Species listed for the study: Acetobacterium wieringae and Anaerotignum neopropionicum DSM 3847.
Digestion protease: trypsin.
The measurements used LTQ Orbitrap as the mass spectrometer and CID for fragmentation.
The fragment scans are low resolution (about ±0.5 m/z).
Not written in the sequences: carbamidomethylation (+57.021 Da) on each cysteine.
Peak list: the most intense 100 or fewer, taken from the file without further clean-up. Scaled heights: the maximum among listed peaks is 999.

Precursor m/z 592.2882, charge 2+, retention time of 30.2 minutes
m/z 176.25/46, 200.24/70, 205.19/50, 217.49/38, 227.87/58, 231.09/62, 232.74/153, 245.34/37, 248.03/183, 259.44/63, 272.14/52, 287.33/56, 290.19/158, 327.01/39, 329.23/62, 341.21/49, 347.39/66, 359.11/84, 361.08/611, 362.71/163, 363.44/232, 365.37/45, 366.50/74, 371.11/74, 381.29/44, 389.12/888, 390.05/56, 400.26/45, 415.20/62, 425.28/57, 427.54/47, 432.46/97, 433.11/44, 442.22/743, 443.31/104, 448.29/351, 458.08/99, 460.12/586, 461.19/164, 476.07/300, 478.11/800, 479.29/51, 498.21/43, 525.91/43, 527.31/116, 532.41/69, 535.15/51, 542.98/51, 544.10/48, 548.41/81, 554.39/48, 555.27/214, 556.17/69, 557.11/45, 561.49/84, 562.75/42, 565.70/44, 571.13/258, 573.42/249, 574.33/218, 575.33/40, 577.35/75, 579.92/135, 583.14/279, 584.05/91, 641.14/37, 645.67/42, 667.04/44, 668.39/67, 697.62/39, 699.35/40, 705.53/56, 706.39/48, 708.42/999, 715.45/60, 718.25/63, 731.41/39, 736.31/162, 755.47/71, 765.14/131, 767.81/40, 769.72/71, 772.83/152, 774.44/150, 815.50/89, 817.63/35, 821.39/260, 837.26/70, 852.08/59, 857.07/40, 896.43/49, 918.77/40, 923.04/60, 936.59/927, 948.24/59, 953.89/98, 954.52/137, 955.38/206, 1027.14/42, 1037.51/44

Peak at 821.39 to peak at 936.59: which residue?
gap=115.20; residue=aspartate (D); residue mass=115.03

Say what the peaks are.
{"248.03": "b2", "329.23": "y3-H2O", "448.29": "y4", "458.08": "b4-H2O", "476.07": "b4", "571.13": "b5-H2O", "577.35": "y5-H2O", "583.14": "parent-H2O²⁺", "708.42": "y6", "718.25": "b6-H2O", "736.31": "b6", "821.39": "y7", "837.26": "b7", "936.59": "y8", "1037.51": "b9"}

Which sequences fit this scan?
SCDILFTEAK
P(correct): 99%

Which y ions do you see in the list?
y4, y6, y7 and y8.

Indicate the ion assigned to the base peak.
It is y6 at m/z 708.42: the last 6 residues (LFTEAK), charge 1+.